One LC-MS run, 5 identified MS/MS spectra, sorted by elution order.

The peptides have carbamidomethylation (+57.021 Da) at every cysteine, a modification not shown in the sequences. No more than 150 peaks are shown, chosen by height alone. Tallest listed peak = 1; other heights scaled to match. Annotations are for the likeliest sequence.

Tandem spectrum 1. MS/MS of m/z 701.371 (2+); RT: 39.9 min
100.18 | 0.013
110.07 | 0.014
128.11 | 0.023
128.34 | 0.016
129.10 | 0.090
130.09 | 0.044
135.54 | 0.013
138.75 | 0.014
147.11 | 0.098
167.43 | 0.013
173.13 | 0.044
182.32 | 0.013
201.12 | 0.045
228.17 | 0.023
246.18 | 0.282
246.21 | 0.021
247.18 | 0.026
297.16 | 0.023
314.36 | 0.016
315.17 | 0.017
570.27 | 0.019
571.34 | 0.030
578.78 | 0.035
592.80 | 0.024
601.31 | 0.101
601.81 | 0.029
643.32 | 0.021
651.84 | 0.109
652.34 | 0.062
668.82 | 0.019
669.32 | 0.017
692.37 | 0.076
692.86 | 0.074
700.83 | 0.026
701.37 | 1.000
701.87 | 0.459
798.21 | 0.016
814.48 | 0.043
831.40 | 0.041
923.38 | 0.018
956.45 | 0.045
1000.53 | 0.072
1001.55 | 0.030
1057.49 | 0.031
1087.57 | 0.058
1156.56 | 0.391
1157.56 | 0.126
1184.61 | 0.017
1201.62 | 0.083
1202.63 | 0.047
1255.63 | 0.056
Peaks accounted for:
129.10	y(1)-18
130.09	y(1)-17
147.11	y(1)
173.13	a(2)
201.12	b(2)
228.17	y(2)-18
246.18	y(2)
247.18	y(2) iso1
297.16	b(3)-18
315.17	b(3)
570.27	b(11)-17^2+
571.34	y(5)
578.78	b(11)^2+
592.80	y(11)-17^2+
601.31	y(11)^2+
601.81	y(11)^2+ iso1
643.32	y(12)-17^2+
651.84	y(12)^2+
652.34	y(12)^2+ iso1
692.37	precursor-18^2+
692.86	precursor-17^2+
701.37	precursor^2+
701.87	precursor^2+ iso1
814.48	y(7)
831.40	b(8)
1000.53	y(9)
1087.57	y(10)
1156.56	b(11)
1157.56	b(11) iso1
1201.62	y(11)
1202.63	y(11) iso1
1255.63	b(12)
Likeliest peptide: VTNSGESRPLDVK
Estimated confidence: very high
Calculated monoisotopic mass: 1400.7260 Da | Intensity explained: 91%

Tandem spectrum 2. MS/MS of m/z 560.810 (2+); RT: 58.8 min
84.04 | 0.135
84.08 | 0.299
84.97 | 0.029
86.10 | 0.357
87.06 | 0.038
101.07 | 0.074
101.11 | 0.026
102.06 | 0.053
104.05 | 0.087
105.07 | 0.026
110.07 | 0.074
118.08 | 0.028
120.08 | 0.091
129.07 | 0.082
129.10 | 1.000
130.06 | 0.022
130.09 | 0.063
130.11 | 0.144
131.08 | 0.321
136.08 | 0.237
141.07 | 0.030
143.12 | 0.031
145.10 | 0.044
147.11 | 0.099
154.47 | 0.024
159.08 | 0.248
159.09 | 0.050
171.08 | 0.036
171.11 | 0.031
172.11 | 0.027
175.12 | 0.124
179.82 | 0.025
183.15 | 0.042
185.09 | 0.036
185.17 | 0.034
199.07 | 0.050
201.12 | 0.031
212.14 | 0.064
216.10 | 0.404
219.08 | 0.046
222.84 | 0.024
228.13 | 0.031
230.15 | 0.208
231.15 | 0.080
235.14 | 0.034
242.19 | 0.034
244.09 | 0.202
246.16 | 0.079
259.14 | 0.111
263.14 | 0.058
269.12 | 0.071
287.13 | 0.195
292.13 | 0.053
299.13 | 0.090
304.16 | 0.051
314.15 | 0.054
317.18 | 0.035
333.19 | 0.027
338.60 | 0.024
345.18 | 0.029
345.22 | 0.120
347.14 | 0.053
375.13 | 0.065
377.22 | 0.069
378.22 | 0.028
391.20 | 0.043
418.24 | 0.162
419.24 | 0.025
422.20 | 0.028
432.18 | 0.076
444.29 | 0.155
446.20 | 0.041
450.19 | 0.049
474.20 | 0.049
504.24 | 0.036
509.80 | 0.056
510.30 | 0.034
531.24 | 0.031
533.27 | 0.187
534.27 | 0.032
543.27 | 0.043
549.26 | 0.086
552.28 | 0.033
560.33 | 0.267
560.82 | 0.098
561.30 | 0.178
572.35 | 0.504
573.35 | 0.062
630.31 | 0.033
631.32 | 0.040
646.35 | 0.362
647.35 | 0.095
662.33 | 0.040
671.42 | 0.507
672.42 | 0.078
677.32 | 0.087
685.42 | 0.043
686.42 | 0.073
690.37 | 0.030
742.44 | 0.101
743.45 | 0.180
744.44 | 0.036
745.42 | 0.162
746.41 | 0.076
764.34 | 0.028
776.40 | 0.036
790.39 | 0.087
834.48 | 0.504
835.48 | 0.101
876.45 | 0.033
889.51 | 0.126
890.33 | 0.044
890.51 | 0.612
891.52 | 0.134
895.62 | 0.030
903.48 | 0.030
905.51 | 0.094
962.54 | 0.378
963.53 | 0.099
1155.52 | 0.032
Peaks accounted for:
84.04	imm. Q-17
101.07	imm. Q
131.08	a(2)
136.08	imm. Y
141.07	b(2)-18
159.08	b(2)
175.12	y(1)
216.10	b(3)
246.16	y(2)
259.14	a(4)
269.12	b(4)-18
287.13	b(4)
292.13	internal GAY
345.22	y(3)
391.20	internal YVQ
422.20	a(5)
432.18	b(5)-18
444.29	y(4)
450.19	b(5)
549.26	b(6)
572.35	y(5)
573.35	y(5) iso1
671.42	y(6)
672.42	y(6) iso1
677.32	b(7)
776.40	b(8)
834.48	y(7)
905.51	y(8)
962.54	y(9)
Likeliest peptide: SAGAYVQVVAR
Estimated confidence: very high
Calculated monoisotopic mass: 1119.6037 Da | Intensity explained: 37%

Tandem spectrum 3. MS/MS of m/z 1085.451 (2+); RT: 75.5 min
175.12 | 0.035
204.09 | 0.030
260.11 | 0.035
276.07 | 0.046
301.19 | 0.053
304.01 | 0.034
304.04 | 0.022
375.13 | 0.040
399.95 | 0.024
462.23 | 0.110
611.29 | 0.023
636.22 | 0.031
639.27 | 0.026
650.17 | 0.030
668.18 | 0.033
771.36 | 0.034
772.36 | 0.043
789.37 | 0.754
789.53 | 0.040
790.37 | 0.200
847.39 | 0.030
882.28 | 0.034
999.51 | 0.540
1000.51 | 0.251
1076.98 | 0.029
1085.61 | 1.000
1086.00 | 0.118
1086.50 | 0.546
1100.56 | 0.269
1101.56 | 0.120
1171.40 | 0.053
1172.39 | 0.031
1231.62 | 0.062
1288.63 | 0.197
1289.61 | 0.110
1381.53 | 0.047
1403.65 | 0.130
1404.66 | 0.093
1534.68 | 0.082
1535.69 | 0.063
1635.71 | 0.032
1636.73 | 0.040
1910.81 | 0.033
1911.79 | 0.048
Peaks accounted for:
175.12	y(1)
260.11	b(2)
276.07	internal CD
375.13	b(3)
462.23	y(4)
636.22	b(5)
771.36	y(7)-18
772.36	y(7)-17
789.37	y(7)
790.37	y(7) iso1
882.28	b(7)
999.51	y(9)
1000.51	y(9) iso1
1100.56	y(10)
1101.56	y(10) iso1
1171.40	b(10)
1172.39	b(10) iso1
1231.62	y(11)
1288.63	y(12)
1381.53	b(12)
1403.65	y(13)
1404.66	y(13) iso1
1534.68	y(14)
1535.69	y(14) iso1
1635.71	y(15)
1910.81	y(17)
Likeliest peptide: VCDCTMDGMTPIPTEGTER
Estimated confidence: very high
Calculated monoisotopic mass: 2168.8847 Da | Intensity explained: 60%

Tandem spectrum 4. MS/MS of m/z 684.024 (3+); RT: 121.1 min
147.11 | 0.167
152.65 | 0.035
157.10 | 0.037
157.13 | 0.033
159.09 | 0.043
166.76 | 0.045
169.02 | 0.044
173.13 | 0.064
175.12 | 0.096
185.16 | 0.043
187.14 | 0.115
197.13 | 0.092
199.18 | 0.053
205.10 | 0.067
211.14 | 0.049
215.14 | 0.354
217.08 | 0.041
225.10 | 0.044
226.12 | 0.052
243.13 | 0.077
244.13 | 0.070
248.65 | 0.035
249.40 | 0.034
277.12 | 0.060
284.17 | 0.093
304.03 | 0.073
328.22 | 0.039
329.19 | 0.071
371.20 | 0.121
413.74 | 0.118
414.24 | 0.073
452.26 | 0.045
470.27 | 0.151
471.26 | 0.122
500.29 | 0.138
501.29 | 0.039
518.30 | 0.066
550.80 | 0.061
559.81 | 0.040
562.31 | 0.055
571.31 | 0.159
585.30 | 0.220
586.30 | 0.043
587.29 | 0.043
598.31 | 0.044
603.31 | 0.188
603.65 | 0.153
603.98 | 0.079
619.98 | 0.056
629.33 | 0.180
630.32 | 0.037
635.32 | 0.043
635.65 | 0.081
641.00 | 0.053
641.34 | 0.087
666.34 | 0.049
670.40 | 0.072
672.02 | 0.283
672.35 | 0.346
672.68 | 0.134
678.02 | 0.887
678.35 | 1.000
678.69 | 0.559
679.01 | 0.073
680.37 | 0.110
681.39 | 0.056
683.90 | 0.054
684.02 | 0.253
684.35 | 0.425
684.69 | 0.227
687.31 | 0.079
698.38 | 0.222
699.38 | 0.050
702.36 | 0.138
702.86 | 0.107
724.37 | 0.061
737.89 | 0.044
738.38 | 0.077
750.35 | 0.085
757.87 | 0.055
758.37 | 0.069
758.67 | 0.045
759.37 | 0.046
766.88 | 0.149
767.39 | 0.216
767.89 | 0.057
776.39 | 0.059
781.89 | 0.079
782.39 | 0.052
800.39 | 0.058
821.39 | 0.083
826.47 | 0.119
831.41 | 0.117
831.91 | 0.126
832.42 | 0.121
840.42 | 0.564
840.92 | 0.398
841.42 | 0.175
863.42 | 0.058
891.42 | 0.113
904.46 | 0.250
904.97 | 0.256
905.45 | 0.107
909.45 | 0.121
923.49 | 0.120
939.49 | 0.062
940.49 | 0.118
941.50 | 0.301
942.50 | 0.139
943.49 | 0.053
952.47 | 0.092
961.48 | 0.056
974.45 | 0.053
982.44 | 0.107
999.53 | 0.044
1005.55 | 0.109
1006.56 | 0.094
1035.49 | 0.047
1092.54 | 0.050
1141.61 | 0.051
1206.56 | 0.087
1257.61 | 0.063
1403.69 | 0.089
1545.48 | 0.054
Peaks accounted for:
147.11	y(1)
215.14	a(2)
217.08	internal DT
225.10	internal SH
243.13	b(2)
244.13	internal DK
277.12	internal FE
284.17	y(2)
371.20	y(3)
413.74	y(7)^2+
414.24	y(7)^2+ iso1
452.26	y(4)-18
470.27	y(4)
471.26	y(8)^2+
500.29	b(4)-18
501.29	b(4)-18 iso1
518.30	b(4)
562.31	y(10)-18^2+
571.31	y(10)^2+
585.30	y(5)
586.30	y(5) iso1
603.31	y(15)^3+
603.65	y(15)^3+ iso1
603.98	y(15)^3+ iso2
629.33	b(5)-18
630.32	b(5)-17
641.00	y(16)^3+
641.34	y(16)^3+ iso1
678.02	precursor-18^3+
678.35	precursor-18^3+ iso1
678.69	precursor-18^3+ iso2
679.01	precursor-18^3+ iso3
680.37	y(6)-18
684.02	precursor^3+
684.35	precursor^3+ iso1
684.69	precursor^3+ iso2
698.38	y(6)
702.36	y(12)^2+
702.86	y(12)^2+ iso1
724.37	b(12)-18^2+
757.87	y(13)-18^2+
758.37	y(13)-17^2+
766.88	y(13)^2+
776.39	b(6)-18
781.89	b(13)-18^2+
782.39	b(13)-18^2+ iso1
826.47	y(7)
831.41	b(14)-18^2+
831.91	b(14)-18^2+ iso1
832.42	b(14)-18^2+ iso2
840.42	b(14)^2+
840.92	b(14)^2+ iso1
841.42	b(14)^2+ iso2
891.42	b(7)-18
904.46	y(15)^2+
904.97	y(15)^2+ iso1
909.45	b(7)
923.49	y(8)-18
941.50	y(8)
942.50	y(8) iso1
943.49	b(16)-18^2+
952.47	b(16)^2+
1092.54	b(9)-17
1141.61	y(10)
1206.56	b(10)-18
1403.69	y(12)
Likeliest peptide: EIKFEFDTVDKLDVSHK
Estimated confidence: very high
Calculated monoisotopic mass: 2049.0419 Da | Intensity explained: 72%

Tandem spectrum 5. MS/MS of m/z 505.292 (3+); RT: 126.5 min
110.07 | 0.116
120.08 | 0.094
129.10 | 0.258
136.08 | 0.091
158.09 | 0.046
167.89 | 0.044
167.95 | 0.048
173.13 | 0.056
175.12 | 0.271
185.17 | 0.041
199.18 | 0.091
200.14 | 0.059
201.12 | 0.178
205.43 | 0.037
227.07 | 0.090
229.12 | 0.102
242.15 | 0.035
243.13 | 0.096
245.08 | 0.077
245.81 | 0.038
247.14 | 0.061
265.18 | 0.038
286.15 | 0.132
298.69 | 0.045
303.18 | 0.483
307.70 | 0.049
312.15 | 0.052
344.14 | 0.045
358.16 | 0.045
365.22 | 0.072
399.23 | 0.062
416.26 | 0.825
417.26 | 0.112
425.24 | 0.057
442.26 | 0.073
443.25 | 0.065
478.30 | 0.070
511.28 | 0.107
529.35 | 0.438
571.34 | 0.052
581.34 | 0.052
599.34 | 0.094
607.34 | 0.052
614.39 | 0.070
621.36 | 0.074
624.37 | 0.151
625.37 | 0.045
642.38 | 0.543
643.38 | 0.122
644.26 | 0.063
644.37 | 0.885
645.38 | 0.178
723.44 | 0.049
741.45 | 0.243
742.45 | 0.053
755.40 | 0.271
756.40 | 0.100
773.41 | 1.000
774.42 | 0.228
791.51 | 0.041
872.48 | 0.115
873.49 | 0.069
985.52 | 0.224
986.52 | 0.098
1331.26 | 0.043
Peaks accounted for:
158.09	y(1)-17
173.13	internal SL-28
175.12	y(1)
200.14	b(2)
201.12	internal SL
227.07	internal ED-18
229.12	internal VE
242.15	internal IQ
243.13	internal LE
245.08	internal ED
265.18	y(4)^2+
286.15	y(2)-17
303.18	y(2)
344.14	internal VED
358.16	internal EDL
416.26	y(3)
417.26	y(3) iso1
425.24	b(4)-17
442.26	b(4)
443.25	internal LESL
511.28	b(5)-18
614.39	a(6)
624.37	b(6)-18
625.37	b(6)-18 iso1
642.38	b(6)
643.38	b(6) iso1
644.37	y(5)
645.38	y(5) iso1
723.44	b(7)-18
741.45	b(7)
742.45	b(7) iso1
755.40	y(6)-18
756.40	y(6)-18 iso1
773.41	y(6)
774.42	y(6) iso1
872.48	y(7)
873.49	y(7) iso1
985.52	b(9)
986.52	b(9) iso1
Likeliest peptide: AKLESLVEDLIQR
Estimated confidence: high
Calculated monoisotopic mass: 1512.8512 Da | Intensity explained: 77%

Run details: Metaproteomic study of gill tissue from the lucinid clam Loripes orbiculatus collected in intertidal seagrass meadows at two sites, characterising the sulfur-oxidizing symbiont and a novel intracellular Shewanella symbiont. Twenty specimens (10 per site) were analysed. The sample: organism: Loripes orbiculatus with symbionts (Candidatus Thiodiazotropha taylori, Shewanella sp.); material: gill tissue; setting: intertidal seagrass sediment. Digested with trypsin. MS/MS on Q Exactive HF, fragmentation by HCD.